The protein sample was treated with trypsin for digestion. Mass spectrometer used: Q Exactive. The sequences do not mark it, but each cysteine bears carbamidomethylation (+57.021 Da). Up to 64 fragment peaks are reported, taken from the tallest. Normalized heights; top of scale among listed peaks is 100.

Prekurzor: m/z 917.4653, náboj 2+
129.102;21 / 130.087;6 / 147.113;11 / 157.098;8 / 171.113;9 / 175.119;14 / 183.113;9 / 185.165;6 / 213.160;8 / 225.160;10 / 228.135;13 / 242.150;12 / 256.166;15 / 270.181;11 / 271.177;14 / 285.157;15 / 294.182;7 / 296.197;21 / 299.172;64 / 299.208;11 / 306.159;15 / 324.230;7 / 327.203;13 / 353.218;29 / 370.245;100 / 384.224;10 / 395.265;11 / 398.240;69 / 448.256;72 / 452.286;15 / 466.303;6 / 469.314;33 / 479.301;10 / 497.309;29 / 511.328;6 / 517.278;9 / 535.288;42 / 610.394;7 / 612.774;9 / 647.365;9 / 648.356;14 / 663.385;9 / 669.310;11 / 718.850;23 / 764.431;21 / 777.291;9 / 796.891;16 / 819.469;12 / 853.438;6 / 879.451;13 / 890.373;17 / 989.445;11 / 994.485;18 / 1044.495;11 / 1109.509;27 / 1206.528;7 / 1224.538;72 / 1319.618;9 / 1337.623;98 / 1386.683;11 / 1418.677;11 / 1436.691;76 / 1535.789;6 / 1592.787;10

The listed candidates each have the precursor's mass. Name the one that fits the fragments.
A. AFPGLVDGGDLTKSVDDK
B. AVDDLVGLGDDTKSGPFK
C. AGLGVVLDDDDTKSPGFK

Best fit: C
Matched b and y ions: 1 for A, 10 for B and 24 for C.

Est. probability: 0.99
Marked peaks: {"a5": 370.245, "y12": 1337.623, "y13": 1436.691, "y4": 448.256, "y11": 1224.538, "b5": 398.240, "b4": 299.172, "y5": 535.288, "a6": 469.314, "b6": 497.309, "y10": 1109.509, "y13(2+)": 718.850, "y7": 764.431, "y1-H2O": 129.102, "y9": 994.485, "y15(2+)": 796.891, "int(GVV)": 256.166, "a4": 271.177, "int(GLG)": 228.135, "int(GLGV)": 327.203, "y8": 879.451, "b3": 242.150, "y12(2+)": 669.310, "int(LGV)": 270.181, "b14": 1386.683, "y1": 147.113, "y13-H2O": 1418.677, "y15": 1592.787, "b6-H2O": 479.301, "int(GL)": 171.113, "y5-H2O": 517.278, "y11(2+)": 612.774, "y6": 663.385, "y12-H2O": 1319.618, "int(GV)": 157.098, "int(VL)": 213.160, "y2": 294.182, "y11-H2O": 1206.528, "b7": 610.394, "y16(2+)": 853.438, "int(VL-CO)": 185.165, "y1-NH3": 130.087}